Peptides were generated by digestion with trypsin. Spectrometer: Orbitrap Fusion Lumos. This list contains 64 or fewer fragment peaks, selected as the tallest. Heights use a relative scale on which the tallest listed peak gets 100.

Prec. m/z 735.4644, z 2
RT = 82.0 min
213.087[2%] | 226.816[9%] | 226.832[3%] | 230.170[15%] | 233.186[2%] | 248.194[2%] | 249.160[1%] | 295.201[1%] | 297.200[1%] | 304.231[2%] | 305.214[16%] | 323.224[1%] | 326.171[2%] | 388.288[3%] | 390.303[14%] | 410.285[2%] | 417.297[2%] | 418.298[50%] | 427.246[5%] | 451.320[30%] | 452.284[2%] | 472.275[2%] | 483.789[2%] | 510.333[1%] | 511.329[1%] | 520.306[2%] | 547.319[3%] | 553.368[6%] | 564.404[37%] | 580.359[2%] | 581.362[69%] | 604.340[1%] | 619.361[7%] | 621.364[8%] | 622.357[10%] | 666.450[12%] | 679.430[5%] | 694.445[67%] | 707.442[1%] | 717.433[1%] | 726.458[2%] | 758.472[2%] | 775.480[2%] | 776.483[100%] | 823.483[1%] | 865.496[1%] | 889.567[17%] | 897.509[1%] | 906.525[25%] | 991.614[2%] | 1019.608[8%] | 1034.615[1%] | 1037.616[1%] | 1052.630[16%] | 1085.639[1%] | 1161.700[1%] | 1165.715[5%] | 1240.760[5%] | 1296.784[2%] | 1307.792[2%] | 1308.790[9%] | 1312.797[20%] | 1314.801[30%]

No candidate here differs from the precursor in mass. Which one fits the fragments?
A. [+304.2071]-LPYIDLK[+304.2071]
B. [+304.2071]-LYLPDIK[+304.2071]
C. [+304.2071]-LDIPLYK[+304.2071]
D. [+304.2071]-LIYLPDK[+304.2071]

[+304.2071]-LYLPDIK[+304.2071] (B).

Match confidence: firm, 99%
Labelled peaks:
213.087  PD internal
305.214  whole tag
326.171  LPD internal
390.303  a1
418.298  b1
451.320  y1
553.368  a2
564.404  y2
581.362  b2
666.450  a3
679.430  y3
694.445  b3
726.458  precursor-H2O^2
758.472  y4-H2O
776.483  y4
889.567  y5
906.525  b5
991.614  a6
1019.608  b6
1034.615  y6-H2O
1052.630  y6